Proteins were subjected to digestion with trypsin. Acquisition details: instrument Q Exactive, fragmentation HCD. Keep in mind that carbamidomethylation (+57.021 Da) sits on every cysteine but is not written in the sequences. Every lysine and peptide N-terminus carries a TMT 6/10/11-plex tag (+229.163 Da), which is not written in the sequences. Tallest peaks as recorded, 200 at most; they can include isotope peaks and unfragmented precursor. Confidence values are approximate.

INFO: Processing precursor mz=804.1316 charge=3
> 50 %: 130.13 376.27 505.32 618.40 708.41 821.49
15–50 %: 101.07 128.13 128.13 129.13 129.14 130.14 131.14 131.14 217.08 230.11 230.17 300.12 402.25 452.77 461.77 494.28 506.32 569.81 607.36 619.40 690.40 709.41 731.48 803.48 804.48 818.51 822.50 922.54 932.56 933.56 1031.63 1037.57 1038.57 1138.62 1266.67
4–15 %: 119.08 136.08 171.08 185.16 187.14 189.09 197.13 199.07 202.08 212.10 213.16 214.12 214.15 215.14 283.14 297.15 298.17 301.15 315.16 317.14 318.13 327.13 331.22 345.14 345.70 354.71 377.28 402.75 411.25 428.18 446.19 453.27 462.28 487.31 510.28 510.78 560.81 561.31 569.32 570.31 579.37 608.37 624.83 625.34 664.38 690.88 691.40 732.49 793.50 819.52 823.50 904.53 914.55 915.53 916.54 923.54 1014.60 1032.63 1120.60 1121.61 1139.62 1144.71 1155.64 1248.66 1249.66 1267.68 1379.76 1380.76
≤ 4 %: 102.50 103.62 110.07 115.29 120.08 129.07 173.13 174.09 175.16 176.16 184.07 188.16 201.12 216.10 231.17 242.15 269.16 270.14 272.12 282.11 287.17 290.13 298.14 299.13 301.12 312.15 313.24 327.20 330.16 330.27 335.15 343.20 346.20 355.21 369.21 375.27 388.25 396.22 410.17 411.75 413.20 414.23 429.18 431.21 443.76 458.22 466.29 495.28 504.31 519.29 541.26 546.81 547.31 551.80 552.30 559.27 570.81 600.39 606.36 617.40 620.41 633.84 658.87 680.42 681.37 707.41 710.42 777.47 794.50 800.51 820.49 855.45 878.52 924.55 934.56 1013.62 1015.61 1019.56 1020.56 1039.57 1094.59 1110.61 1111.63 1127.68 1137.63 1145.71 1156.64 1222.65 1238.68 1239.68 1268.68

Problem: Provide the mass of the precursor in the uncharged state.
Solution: 2409.373 Da, obtained as 3 × (m/z − 1.00728).

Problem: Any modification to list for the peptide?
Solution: No modifications to list.

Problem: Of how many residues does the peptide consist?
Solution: 17 residues long.

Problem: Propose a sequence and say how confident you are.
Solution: TYLTITDTQLVNSLLEK, firm, 99%

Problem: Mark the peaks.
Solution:
708.41: b4
505.32: y2
618.40: y3
821.49: b5
376.27: y1
130.13: reporter
1037.57: b7
932.56: y6
607.36: b3
128.13: reporter
690.40: b4-H2O
230.17: tag ion
129.14: reporter
130.14: reporter
300.12: int. TDT-H2O
922.54: b6
731.48: y4
128.13: reporter
131.14: reporter
131.14: reporter
217.08: int. TD
709.41: b4 isotope
822.50: b5 isotope
818.51: y5
230.11: int. TQ
129.13: reporter
1266.67: b9
1031.63: y7
1038.57: b7 isotope
619.40: y3 isotope
101.07: Imm-Q
494.28: b2
933.56: y6 isotope
506.32: y2 isotope
1138.62: b8
202.08: int. NS
915.53: y6-NH3
923.54: b6 isotope
691.40: b4-H2O isotope
1267.68: b9 isotope
199.07: int. TD-H2O
608.37: b3 isotope
189.09: int. TD-CO
1120.60: b8-H2O
377.28: y1 isotope
318.13: int. TDT
819.52: y5 isotope
331.22: b1
315.16: int. NSL
327.13: int. DTQ-H2O
487.31: y2-H2O
732.49: y4 isotope
793.50: a5
185.16: int. LV-CO
1248.66: b9-H2O
197.13: int. LT-H2O
1032.63: y7 isotope
215.14: int. LT
446.19: int. TDTQ
1379.76: b10
283.14: int. VNS-H2O
1014.60: y7-NH3
345.14: int. DTQ
1139.62: b8 isotope
214.12: int. VN
579.37: a3
914.55: y6-H2O
212.10: int. TQ-H2O
301.15: int. VNS
1144.71: y8
1121.61: b8-H2O isotope
1380.76: b10 isotope
916.54: y6-NH3 isotope
823.50: b5 2nd isotope
904.53: b6-H2O
214.15: int. QL-CO
213.16: int. LV
187.14: int. LT-CO
1249.66: b9-H2O isotope
136.08: Imm-Y
297.15: int. NSL-H2O
1238.68: a9
184.07: int. NS-H2O
242.15: int. QL
1039.57: b7 2nd isotope
312.15: int. ITD-H2O
301.12: int. TDT-H2O isotope
201.12: int. SL
680.42: a4
495.28: b2 isotope
343.20: int. TQL
800.51: y5-H2O
1019.56: b7-H2O
1145.71: y8 isotope
710.42: b4 2nd isotope
466.29: a2
934.56: y6 2nd isotope
174.09: int. NS-CO
431.21: int. TITD
1015.61: y7-NH3 isotope
1239.68: a9 isotope
794.50: a5 isotope
924.55: b6 2nd isotope
231.17: tag ion isotope
173.13: int. SL-CO
620.41: y3 2nd isotope
1127.68: y8-NH3
327.20: int. LVN
1268.68: b9 2nd isotope
600.39: y3-H2O
1110.61: a8
1013.62: y7-H2O
1020.56: b7-H2O isotope
414.23: int. LVNS
330.16: int. ITD
458.22: int. DTQL
1111.63: a8 isotope

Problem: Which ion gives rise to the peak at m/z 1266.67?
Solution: It is b9 at m/z 1266.67: the first 9 residues (TYLTITDTQ), charge 1+.

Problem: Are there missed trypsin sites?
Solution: None present.